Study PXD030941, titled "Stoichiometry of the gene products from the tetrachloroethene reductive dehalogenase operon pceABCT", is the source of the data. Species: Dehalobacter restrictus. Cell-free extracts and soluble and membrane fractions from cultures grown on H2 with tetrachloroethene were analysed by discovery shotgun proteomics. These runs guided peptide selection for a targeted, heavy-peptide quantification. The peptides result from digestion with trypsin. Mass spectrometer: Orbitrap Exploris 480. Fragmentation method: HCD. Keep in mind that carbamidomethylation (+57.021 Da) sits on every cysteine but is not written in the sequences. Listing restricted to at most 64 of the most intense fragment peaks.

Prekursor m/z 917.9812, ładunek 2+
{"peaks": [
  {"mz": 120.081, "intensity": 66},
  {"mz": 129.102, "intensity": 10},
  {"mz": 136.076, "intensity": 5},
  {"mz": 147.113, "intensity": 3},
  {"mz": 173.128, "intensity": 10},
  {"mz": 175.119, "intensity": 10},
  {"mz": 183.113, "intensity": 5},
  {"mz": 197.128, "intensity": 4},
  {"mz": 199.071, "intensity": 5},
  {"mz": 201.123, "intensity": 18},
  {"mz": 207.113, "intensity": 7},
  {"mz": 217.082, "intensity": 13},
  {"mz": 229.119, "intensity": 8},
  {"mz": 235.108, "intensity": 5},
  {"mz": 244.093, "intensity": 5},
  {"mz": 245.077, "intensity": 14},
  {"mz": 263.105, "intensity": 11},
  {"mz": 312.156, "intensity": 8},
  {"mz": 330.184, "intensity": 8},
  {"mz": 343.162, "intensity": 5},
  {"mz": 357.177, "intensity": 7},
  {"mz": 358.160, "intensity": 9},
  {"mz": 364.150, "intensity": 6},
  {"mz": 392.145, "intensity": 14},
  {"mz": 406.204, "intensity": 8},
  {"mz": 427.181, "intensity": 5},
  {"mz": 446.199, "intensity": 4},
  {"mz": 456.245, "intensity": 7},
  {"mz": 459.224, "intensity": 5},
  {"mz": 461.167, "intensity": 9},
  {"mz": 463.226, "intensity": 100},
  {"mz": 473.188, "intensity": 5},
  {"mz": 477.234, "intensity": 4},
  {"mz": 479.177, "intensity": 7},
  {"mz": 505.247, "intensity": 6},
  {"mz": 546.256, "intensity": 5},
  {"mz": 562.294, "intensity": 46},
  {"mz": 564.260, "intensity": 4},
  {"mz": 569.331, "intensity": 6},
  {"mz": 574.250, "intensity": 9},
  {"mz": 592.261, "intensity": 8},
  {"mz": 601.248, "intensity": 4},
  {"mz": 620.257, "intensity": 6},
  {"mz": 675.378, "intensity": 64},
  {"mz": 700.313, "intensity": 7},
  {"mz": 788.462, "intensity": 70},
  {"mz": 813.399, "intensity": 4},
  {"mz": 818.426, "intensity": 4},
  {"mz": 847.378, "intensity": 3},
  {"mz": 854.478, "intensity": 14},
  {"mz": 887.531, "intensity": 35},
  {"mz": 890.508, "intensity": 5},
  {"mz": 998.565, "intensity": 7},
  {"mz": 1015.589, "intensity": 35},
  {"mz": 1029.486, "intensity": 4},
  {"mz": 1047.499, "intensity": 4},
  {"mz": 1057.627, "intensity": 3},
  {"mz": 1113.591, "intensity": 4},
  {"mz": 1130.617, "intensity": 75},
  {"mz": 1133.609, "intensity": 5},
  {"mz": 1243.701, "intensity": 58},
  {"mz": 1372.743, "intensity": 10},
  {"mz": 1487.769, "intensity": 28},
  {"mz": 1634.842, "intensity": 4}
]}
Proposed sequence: LSFN[+0.9840]EIDQVILVGGSSR 0.99
Modified residues: deamidation on N4; Precursor mass error: +0.3 ppm; Explained intensity: 74%; Bond coverage: 12 of 16; Observed mass: 1833.948 Da
Fragment annotation:
- 175.12: y1
- 406.20: y4
- 562.29: y6
- 675.38: y7
- 788.46: y8
- 887.53: y9
- 1015.59: y10
- 1130.62: y11
- 1243.70: y12
- 1487.77: y14
- 1634.84: y15
- 201.12: b2
- 592.26: b5
- 1047.50: b9
- 1372.74: b12
- 998.57: y10-NH3
- 1113.59: y11-NH3
- 183.11: b2-H2O
- 330.18: b3-H2O
- 574.25: b5-H2O
- 1029.49: b9-H2O
- 173.13: a2
- 207.11: internal SF-CO
- 217.08: internal N[+0.9840]E-CO
- 229.12: internal ID
- 235.11: internal SF
- 244.09: internal DQ
- 245.08: internal N[+0.9840]E
- 263.11: internal FN[+0.9840]
- 343.16: internal DQV
- 357.18: internal IDQ
- 358.16: internal N[+0.9840]EI
- 392.15: internal FN[+0.9840]E
- 456.25: internal IDQV
- 473.19: internal N[+0.9840]EID
- 479.18: internal SFN[+0.9840]E
- 120.08: Imm-F